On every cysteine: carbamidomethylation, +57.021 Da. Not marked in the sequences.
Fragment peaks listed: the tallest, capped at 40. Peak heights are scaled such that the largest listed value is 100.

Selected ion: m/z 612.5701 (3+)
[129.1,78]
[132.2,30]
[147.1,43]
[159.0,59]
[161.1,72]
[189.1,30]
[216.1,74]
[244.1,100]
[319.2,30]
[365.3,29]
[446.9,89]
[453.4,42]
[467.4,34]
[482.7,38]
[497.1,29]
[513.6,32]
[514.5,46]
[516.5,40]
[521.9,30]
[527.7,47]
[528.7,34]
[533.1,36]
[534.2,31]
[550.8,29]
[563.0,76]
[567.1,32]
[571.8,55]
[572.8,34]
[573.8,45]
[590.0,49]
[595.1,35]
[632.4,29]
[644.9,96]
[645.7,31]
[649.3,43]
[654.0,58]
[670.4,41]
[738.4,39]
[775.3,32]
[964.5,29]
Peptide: GMGWES(+79.97)DSEQDSKGDK (prob. 75%); else GMGWESDS(+79.97)EQDSKGDK (prob. 20%)
Source protein: Pre-mRNA-splicing factor SPP2 (SPP2, Q02521); Protein positions: 112-127; Taxon: Saccharomyces cerevisiae
Matched peaks (top candidate): y1 = 147.1, y3 = 319.2, y6 = 649.3, y9++ = 497.1, b2 = 189.1, y1-H2O = 129.1, y6-NH3 = 632.4, a2 = 161.1, imm. W = 159.0

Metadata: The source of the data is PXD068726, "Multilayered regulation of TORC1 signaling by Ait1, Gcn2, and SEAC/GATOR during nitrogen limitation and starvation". Sample origin: Saccharomyces cerevisiae. The proteins underwent trypsin digestion. Run on Orbitrap Fusion Lumos. The fragment scans are low resolution (about ±0.5 m/z).